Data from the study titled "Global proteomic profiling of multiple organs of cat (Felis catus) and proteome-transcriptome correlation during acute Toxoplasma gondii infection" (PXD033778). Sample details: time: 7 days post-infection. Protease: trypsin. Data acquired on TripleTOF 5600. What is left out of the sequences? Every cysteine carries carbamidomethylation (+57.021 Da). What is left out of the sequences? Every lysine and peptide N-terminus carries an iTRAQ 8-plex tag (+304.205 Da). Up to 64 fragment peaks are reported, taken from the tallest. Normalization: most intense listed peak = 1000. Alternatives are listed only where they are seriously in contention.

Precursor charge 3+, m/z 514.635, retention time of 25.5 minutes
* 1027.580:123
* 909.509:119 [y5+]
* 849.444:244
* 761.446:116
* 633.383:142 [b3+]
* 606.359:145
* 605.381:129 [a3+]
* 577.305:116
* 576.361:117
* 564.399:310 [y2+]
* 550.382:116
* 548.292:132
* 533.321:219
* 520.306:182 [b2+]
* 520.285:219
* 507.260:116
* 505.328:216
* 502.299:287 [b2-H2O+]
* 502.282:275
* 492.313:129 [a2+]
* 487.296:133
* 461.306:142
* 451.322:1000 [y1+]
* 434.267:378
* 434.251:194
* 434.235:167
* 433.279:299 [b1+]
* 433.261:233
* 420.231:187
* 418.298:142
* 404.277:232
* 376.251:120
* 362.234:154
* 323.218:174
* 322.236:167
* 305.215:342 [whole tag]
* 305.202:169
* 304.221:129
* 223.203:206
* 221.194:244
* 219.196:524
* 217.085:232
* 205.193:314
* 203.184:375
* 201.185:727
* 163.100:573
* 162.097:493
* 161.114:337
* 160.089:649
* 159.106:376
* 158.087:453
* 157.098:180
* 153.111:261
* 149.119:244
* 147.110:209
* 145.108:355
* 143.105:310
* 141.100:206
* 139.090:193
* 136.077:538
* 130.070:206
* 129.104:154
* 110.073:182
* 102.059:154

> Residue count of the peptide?
Its length is 8 residues.

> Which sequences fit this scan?
QSITDELK
How sure: 0.99
Other contenders: -

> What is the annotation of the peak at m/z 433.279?
The ion at m/z 433.279 is b1+, corresponding to the first residue (Q), charge 1+.

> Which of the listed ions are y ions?
y1, y2 and y5.

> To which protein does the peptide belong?
FHA domain-containing protein (SLMAP, A0ABI7ZV68), residues 793 to 800.